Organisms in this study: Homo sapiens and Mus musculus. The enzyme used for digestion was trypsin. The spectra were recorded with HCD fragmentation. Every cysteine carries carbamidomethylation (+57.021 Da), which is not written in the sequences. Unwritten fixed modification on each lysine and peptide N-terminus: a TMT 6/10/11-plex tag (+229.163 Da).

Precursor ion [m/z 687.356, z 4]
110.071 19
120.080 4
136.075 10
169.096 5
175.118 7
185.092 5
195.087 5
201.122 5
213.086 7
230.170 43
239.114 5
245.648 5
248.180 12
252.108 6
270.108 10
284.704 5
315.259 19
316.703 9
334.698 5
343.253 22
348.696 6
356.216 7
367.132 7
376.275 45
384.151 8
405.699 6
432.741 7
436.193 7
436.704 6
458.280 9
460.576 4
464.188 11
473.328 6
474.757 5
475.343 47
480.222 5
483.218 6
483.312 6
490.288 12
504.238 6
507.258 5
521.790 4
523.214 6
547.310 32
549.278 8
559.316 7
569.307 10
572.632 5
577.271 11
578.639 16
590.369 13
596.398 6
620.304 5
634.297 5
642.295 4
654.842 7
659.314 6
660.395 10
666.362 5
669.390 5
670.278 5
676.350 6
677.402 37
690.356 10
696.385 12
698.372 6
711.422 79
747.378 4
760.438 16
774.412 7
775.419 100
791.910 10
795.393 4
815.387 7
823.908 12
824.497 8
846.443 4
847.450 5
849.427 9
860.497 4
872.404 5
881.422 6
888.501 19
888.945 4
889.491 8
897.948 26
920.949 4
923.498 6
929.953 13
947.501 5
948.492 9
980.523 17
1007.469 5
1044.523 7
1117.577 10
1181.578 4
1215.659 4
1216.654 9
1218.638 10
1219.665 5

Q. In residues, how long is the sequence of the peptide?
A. It contains 21 residues.

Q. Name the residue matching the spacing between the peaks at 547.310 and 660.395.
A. The difference is 113.085, which corresponds to leucine or isoleucine (L/I), residue mass 113.084.

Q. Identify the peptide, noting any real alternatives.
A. IM(+15.99)GLDLPDGGHLTHGYM(+15.99)SDVK [near certain, 99%]

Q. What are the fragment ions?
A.
- b5, 775.419
- b5-64, 711.422
- y2, 475.343
- y1, 376.275
- whole tag, 230.170
- y4, 677.402
- b3, 547.310
- y15-64^2, 897.948
- b1, 343.253
- imm. H, 110.071
- b6, 888.501
- a1, 315.259
- y7-64, 980.523
- y5-64, 760.438
- y15^2, 929.953
- y3, 590.369
- y13^2, 823.908
- b2, 490.288
- int PDGGHL, 577.271
- int PDGGH, 464.188
- imm. Y, 136.075
- y13-64^2, 791.910
- b4, 660.395
- y8-64, 1117.577
- int PDG, 270.108
- y14-64^2, 849.427
- int PD, 213.086
- b13-18^2, 774.412
- y7, 1044.523
- b3-64, 483.312
- y14^2, 881.422
- b11^2, 676.350
- int GGH, 252.108
- b4-64, 596.398
- y6-64, 923.498
- int PD-28, 185.092
- int TH, 239.114
- int GH, 195.087
- y15^3, 620.304
- y8, 1181.578
- y15-18^2, 920.949
- y12^2, 795.393
Likely also present: LDTHPAM(+15.99)VTVLEMGAAR/3 at m/z 686.36, with y1 175.118, b2 458.280, y6 634.297, b4 696.385, y7 747.378, y8 846.443, y9 947.501